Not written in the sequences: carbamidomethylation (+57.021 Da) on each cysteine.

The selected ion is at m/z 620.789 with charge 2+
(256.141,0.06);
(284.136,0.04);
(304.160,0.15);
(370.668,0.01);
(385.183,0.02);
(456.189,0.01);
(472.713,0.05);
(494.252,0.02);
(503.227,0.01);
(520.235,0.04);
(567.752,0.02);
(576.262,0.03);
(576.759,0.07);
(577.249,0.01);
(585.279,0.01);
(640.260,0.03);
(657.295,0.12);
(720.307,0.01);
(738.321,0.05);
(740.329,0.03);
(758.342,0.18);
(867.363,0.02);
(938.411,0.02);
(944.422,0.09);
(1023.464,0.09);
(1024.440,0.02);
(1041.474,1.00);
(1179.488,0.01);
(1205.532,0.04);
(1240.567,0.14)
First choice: AQPWTHTDER, confident
Modified residues: none
Chemical formula: C53H77N17O18
Calculated mass: 1239.5632 Da
Matched intensity: 86%
Backbone bonds with an ion: 6 of 9
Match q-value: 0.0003
Cleavage: one end was not made by the enzyme
Order not fixed by the main ion series: A1-Q2, T7-D8, E9-R10
Annotation:
* 304.16 = y2
* 520.24 = y4
* 657.30 = y5
* 758.34 = y6
* 944.42 = y7
* 472.71 = y7²⁺
* 1041.47 = y8
* 740.33 = y6-H2O
* 370.67 = y6-H2O²⁺
* 1023.46 = y8-H2O
* 1024.44 = y8-NH3
* 576.26 = y9-H2O²⁺
* 576.76 = y9-NH3²⁺
* 1240.57 = precursor
* 738.32 = int PWTHTD

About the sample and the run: Biological source: Caulobacter vibrioides NA1000. Experimental condition: strain: NA1000; material: whole cells. Proteolytic enzyme: trypsin. These spectra were measured on timsTOF Pro.